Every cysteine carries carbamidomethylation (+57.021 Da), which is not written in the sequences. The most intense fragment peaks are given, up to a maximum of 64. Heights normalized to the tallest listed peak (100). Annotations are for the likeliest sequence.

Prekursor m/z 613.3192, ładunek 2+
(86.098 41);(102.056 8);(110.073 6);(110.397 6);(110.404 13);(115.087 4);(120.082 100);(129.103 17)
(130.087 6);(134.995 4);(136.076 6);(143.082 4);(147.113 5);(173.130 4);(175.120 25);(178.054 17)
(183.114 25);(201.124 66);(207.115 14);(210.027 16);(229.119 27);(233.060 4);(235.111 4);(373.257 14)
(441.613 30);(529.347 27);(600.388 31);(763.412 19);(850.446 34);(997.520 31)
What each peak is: 175.120 y1+ +R | 373.257 y3+ +VV | 529.347 y5+ +GV | 600.388 y6+ +A | 763.412 y7+ +M[Dioxidation] | 850.446 y8+ +S | 997.520 y9+ +F | 229.119 b2+ +EV | 102.056 a1+ | 201.124 a2+ | 120.082 Imm-F
Peptide candidates: {"EVFSM[Dioxidation]AGVVVR": "fairly confident, 90%"}
Precursor error: +5.4 ppm
Share of listed intensity explained: 63%
Bond coverage: 7 of 10
Source protein: Heterogeneous nuclear ribonucleoprotein M (HNRNPM, P52272)
Taxon: Homo sapiens
Stretches of unproven order: E1-V2, G7-V8

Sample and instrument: The analysed material came from Homo sapiens. Conditions of this sample: strain: Flp-In T-REx HEK293; material: cell lysate; genotype: stable expression of EGFP-CALCOCO1; treatment: bait: EGFP-CALCOCO1; extract: GFP immunoprecipitate. Proteins were cut into peptides with trypsin. Fragment spectra were generated by HCD and measured on Q Exactive.